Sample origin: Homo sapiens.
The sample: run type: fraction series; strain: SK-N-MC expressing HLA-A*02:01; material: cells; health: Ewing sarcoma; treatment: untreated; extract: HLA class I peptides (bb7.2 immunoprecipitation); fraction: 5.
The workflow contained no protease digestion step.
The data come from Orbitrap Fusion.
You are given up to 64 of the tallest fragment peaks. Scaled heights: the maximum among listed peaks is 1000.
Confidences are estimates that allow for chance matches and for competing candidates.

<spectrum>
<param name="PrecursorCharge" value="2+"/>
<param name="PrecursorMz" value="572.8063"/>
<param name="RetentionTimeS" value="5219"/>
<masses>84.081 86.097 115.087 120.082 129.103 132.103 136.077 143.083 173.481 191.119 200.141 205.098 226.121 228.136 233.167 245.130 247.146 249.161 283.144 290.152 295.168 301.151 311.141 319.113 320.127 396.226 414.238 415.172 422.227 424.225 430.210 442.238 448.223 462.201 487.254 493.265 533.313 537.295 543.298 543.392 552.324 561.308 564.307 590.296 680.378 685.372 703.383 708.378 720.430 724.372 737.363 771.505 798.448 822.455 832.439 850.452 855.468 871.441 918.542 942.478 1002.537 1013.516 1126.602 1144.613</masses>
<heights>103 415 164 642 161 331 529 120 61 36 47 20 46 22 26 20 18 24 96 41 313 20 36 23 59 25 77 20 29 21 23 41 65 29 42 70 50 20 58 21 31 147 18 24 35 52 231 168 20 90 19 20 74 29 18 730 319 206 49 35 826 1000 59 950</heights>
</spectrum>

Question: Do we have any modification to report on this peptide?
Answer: No modification to report.

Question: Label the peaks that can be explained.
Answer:
132.103	y1 +I
295.168	y2 +Y
442.238	y3 +F
798.448	y6 +DKI
855.468	y7 +G
1002.537	y8 +F
537.295	y9^2+ +A
143.083	b2 +AA
290.152	b3 +F
462.201	b5 +GD
590.296	b6 +K
703.383	b7 +I
850.452	b8 +F
1013.516	b9 +Y
424.225	y3-H2O
685.372	b7-H2O
832.439	b8-H2O
115.087	a2
822.455	a8
1144.613	p
205.098	int FG
283.144	int FY-CO
301.151	int GDK
311.141	int FY
320.127	int FGD
414.238	int GDKI
448.223	int FGDK
552.324	int KIFY
84.081	imm K-NH3
86.097	imm L/I
120.082	imm F
136.077	imm Y

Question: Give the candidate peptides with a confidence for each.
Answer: AAFGDKIFYI - very strong, 99%

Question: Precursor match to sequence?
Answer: The m/z should be 572.8055 in theory, so the error is +1.4 ppm.

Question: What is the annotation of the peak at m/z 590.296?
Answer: The peak at m/z 590.296 is the ion b6, which here means the first 6 residues (AAFGDK), charge 1+.